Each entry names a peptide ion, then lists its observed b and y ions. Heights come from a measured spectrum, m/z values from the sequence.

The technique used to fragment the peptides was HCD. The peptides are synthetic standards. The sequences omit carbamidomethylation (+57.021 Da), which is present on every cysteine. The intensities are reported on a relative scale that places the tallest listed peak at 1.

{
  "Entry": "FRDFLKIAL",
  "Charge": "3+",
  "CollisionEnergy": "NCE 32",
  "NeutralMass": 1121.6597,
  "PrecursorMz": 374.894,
  "mass": [132.102,203.139,210.106,304.177,419.204,444.318,460.771,496.290,566.272,679.356,807.451],
  "abundance": [0.678,0.156,0.112,0.267,1.000,0.260,0.284,0.242,0.901,0.786,0.671],
  "ion": ["y1","y2","b3^2","b2","b3","y4","b7^2","b8^2","b4","b5","b6"]
}

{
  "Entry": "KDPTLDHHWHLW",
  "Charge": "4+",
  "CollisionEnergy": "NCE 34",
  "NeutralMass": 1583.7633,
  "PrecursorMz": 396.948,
  "mass": [205.097,244.129,318.181,321.163,341.182,389.693,423.204,442.230,455.240,458.222,515.736,572.278,622.802,641.319,670.341,778.378,915.437],
  "abundance": [0.925,1.000,0.563,0.014,0.417,0.110,0.027,0.429,0.292,0.316,0.212,0.147,0.020,0.124,0.018,0.147,0.021],
  "ion": ["y1","b2","y2","y4^2","b3","y5^2","b10^3","b4","y3","y6^2","y7^2","y8^2","y9^2","y4","b6","y5","y6"]
}

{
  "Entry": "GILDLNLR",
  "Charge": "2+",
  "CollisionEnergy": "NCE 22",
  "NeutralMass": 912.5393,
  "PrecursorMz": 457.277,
  "mass": [171.113,175.119,258.169,284.197,288.203,315.682,372.224,399.224,402.246,428.766,512.308,515.330,626.351,630.357,739.435,743.441],
  "abundance": [0.486,0.025,0.003,0.134,0.024,0.001,0.504,0.059,0.120,0.017,0.018,0.263,0.005,0.677,0.003,1.000],
  "ion": ["b2","y1","y4^2","b3","y2","y5^2","y6^2","b4","y3","y7^2","b5","y4","b6","y5","b7","y6"]
}

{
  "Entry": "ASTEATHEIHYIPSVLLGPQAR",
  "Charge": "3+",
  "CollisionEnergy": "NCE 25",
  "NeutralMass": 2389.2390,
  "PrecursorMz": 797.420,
  "mass": [159.076,175.119,471.267,519.309,528.289,539.252,575.851,620.783,641.373,677.325,754.457,769.368,818.902,827.353,875.444,931.986,940.557,960.497,966.029,1037.610,1150.694,1240.559,1353.643],
  "abundance": [0.027,0.061,0.078,0.457,0.330,0.483,0.059,0.966,0.175,0.862,0.158,0.087,0.075,0.054,0.160,0.099,0.063,0.066,0.058,1.000,0.053,0.067,0.219],
  "ion": ["b2","y1","y4","y10^2","y5","b10^2","y11^2","b11^2","y6","b12^2","y7","b14^2","b15^2","b8","b16^2","b17^2","y9","b18^2","y17^2","y10","y11","b11","b12"]
}

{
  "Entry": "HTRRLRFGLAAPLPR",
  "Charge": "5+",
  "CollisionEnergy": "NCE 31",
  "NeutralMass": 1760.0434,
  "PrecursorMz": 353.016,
  "mass": [136.589,175.119,239.114,241.658,272.172,274.172,276.162,342.202,379.897,385.256,403.576,404.252,427.255,456.286,482.309,512.799,569.341,604.860,605.875,640.378],
  "abundance": [0.036,0.495,0.006,0.019,1.000,0.015,0.010,0.055,0.105,0.061,0.578,0.126,0.740,0.010,0.037,0.037,0.175,0.593,0.122,0.021],
  "ion": ["y2^2","y1","b2","y4^2","y2","b6^3","b4^2","b8^3","b9^3","y3","b10^3","y11^3","b11^3","y12^3","y4","b8^2","b9^2","b10^2","y11^2","b11^2"]
}

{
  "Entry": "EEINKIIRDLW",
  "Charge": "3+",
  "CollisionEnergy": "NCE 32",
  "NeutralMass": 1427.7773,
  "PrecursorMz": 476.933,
  "mass": [205.097,259.092,472.290,529.311,585.853,589.309,702.393,815.477,943.572,1057.615],
  "abundance": [0.364,0.096,0.121,0.261,0.093,0.400,1.000,0.612,0.106,0.058],
  "ion": ["y1","b2","y7^2","y8^2","y9^2","y4","y5","y6","y7","y8"]
}

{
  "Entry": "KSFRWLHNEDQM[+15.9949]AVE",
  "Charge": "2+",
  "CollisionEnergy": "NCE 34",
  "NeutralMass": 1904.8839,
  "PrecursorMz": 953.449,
  "mass": [148.060,247.129,478.267,519.304,535.288,599.809,657.323,705.383,721.352,794.870,818.467,830.388,955.526,1069.569,1198.612,1313.639],
  "abundance": [0.220,0.155,0.207,0.299,0.230,0.349,0.932,0.216,1.000,0.325,0.416,0.547,0.706,0.296,0.217,0.210],
  "ion": ["y1","y2","b7^2","b4","b8^2","b9^2","b10^2","b5","b11^2","b12^2","b6","b13^2","b7","b8","b9","b10"]
}

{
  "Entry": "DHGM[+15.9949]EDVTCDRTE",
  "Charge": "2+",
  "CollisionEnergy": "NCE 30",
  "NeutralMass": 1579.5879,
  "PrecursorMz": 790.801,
  "mass": [249.108,253.093,310.115,405.209,457.150,520.236,586.193,664.758,666.751,680.267,717.275,733.288,781.315,800.288,880.383,901.336,995.410,1124.452,1176.393,1271.488,1328.509],
  "abundance": [0.025,1.000,0.192,0.128,0.096,0.057,0.090,0.028,0.043,0.124,0.046,0.353,0.271,0.073,0.202,0.030,0.169,0.158,0.047,0.076,0.441],
  "ion": ["y2","b2","b3","y3","b4","y4","b5","y11^2","b11^2","y5","b12^2","y12^2","y6","b7","y7","b8","y8","y9","b10","y10","y11"]
}

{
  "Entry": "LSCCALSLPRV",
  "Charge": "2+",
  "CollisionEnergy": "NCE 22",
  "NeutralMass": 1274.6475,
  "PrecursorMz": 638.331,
  "mass": [201.123,274.187,361.154,371.240,484.324,521.185,538.273,571.356,579.792,581.789,592.222,684.440,705.306,755.477,792.338,905.422,915.508,1002.475,1075.539,1162.571],
  "abundance": [0.089,0.026,0.085,0.946,0.417,0.092,1.000,0.776,0.149,0.231,0.227,0.440,0.242,0.267,0.135,0.210,0.327,0.010,0.159,0.071],
  "ion": ["b2","y2","b3","y3","y4","b4","y9^2","y5","b10^2","y10^2","b5","y6","b6","y7","b7","b8","y8","b9","y9","y10"]
}

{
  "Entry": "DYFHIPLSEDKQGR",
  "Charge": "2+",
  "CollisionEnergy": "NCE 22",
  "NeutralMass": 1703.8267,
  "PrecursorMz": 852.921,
  "mass": [232.140,360.199,488.294,563.225,603.321,640.341,676.309,713.875,732.363,795.407,819.396,886.446,1029.532,1142.616,1217.547],
  "abundance": [0.017,0.018,0.084,0.254,0.016,0.144,0.624,0.077,0.015,0.158,0.015,0.015,1.000,0.094,0.048],
  "ion": ["y2","y3","y4","b4","y5","y11^2","b5","y12^2","y6","y13^2","y7","b7","y9","y10","b10"]
}

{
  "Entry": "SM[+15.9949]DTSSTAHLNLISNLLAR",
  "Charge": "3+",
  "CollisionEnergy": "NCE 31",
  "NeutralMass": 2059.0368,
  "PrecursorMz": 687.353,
  "mass": [175.119,235.075,246.156,350.102,359.240,451.149,467.682,472.324,524.224,538.181,581.246,586.367,632.380,637.788,667.899,673.399,718.423,761.939,786.483,805.455,855.979,899.567,913.492,934.357,1013.610,1126.694,1263.753,1274.568],
  "abundance": [0.104,0.345,0.050,0.176,0.099,0.090,0.075,0.057,0.035,0.021,0.083,0.097,0.177,0.057,0.088,0.721,0.084,0.215,0.357,0.591,0.342,0.170,1.000,0.029,0.411,0.188,0.100,0.025],
  "ion": ["y1","b2","y2","b3","y3","b4","b9^2","y4","b10^2","b5","b11^2","y5","y11^2","b12^2","y12^2","y6","y13^2","y14^2","y7","y15^2","y16^2","y8","y17^2","b9","y9","y10","y11","b12"]
}

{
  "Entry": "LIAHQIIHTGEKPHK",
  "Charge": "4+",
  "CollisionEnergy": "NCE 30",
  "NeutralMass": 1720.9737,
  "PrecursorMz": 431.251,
  "mass": [147.113,227.175,381.224,398.719,467.249,475.597,499.276,523.791,536.970,563.330,580.333,644.362,676.414,695.383,712.891,748.410,796.431,933.490],
  "abundance": [0.339,0.136,0.206,0.167,0.188,0.506,1.000,0.127,0.640,0.224,0.189,0.318,0.121,0.218,0.139,0.099,0.254,0.092],
  "ion": ["y1","b2","y3","y7^2","y8^2","y12^3","y13^3","y9^2","y14^3","b5","y10^2","y11^2","b6","y6","y12^2","y13^2","y7","y8"]
}

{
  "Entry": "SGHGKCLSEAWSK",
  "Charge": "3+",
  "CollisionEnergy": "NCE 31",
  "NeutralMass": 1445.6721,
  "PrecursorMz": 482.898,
  "mass": [145.061,147.113,234.122,234.145,282.120,314.137,370.679,414.195,420.224,467.236,491.261,514.235,583.287,620.304,627.267,650.791,651.817,707.336,740.351,820.420,980.451,1027.463],
  "abundance": [0.132,0.579,0.081,0.517,0.264,0.451,0.325,0.353,0.329,0.165,0.557,0.174,0.547,0.548,0.126,0.176,0.171,1.000,0.079,0.209,0.101,0.113],
  "ion": ["b2","y1","b5^2","y2","b3","b6^2","b7^2","b8^2","y3","b5","y4","b10^2","y10^2","y5","b6","b12^2","y11^2","y6","b7","y7","y8","b10"]
}

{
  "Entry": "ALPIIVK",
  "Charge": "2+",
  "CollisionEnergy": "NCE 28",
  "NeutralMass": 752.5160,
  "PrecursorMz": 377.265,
  "mass": [147.113,185.128,246.181,285.205,341.747,359.265,472.349,569.402,682.486],
  "abundance": [0.084,0.244,0.121,0.965,0.014,0.217,0.111,1.000,0.004],
  "ion": ["y1","b2","y2","y5^2","y6^2","y3","y4","y5","y6"]
}